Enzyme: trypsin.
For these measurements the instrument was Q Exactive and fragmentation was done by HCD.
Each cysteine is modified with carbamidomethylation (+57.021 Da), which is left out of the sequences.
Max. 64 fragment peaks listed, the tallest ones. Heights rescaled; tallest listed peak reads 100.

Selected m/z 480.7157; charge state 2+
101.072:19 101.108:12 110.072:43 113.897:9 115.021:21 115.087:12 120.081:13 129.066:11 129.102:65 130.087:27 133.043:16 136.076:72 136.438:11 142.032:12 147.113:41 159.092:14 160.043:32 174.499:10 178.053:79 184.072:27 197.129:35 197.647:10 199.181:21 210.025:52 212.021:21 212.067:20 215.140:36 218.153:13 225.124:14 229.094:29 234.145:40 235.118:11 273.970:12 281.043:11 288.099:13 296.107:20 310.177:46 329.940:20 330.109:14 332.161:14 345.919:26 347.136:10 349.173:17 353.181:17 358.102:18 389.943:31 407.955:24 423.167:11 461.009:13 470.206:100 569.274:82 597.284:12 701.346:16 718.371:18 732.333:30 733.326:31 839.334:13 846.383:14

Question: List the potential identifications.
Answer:
- NNYVCYK (0.99)

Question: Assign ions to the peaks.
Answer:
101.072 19 ?
101.108 12 immonium K
110.072 43 ?
113.897 9 ?
115.021 21 ?
115.087 12 ?
120.081 13 ?
129.066 11 ?
129.102 65 y1-H2O
130.087 27 y1-NH3
133.043 16 immonium C(cam)
136.076 72 immonium Y
136.438 11 ?
142.032 12 ?
147.113 41 y1
159.092 14 ?
160.043 32 ?
174.499 10 ?
178.053 79 ?
184.072 27 ?
197.129 35 ?
197.647 10 ?
199.181 21 ?
210.025 52 ?
212.021 21 ?
212.067 20 b2-NH3
215.140 36 ?
218.153 13 ?
225.124 14 ?
229.094 29 b2
234.145 40 ?
235.118 11 ?
273.970 12 ?
281.043 11 ?
288.099 13 ?
296.107 20 ?
310.177 46 y2
329.940 20 ?
330.109 14 ?
332.161 14 ?
345.919 26 ?
347.136 10 ?
349.173 17 ?
353.181 17 ?
358.102 18 ?
389.943 31 ?
407.955 24 ?
423.167 11 int(YVC)
461.009 13 ?
470.206 100 y3
569.274 82 y4
597.284 12 ?
701.346 16 ?
718.371 18 ?
732.333 30 y5
733.326 31 ?
839.334 13 ?
846.383 14 y6

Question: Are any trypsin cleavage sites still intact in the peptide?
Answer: Missed cleavages: none.

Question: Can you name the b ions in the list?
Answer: b2.